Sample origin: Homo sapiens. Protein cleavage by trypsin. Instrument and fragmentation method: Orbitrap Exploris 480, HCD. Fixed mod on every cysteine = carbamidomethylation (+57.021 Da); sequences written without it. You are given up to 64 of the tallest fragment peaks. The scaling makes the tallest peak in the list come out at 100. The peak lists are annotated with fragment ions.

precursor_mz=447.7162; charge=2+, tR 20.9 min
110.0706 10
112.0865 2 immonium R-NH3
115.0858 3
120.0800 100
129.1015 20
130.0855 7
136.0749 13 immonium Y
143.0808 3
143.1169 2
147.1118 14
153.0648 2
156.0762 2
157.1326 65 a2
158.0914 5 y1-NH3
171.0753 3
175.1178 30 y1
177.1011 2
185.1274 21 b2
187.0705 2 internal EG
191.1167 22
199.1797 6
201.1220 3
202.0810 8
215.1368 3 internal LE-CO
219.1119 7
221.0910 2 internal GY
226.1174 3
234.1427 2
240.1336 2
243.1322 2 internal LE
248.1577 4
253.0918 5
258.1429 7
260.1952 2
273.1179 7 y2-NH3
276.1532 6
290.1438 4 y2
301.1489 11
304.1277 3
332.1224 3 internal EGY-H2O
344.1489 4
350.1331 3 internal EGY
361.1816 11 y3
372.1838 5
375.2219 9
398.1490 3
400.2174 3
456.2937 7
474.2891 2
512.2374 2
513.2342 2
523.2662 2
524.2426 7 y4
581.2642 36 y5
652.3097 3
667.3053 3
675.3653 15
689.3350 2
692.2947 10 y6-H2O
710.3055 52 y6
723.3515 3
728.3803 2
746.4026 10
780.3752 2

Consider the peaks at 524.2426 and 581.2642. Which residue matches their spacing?
The spacing of 57.0216 matches glycine (G), whose residue mass is 57.0215.

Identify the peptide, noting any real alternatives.
ALEGYADR
Chance of being right: 99%

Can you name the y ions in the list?
y1, y2, y3, y4, y5 and y6.

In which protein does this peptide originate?
Isoform 4 of Microtubule-associated protein 4 (MAP4, P27816-4), residues 199 to 206.

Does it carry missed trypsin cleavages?
Count: 0.

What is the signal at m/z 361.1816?
m/z 361.1816, ion y3, the last 3 residues (ADR), charge 1+.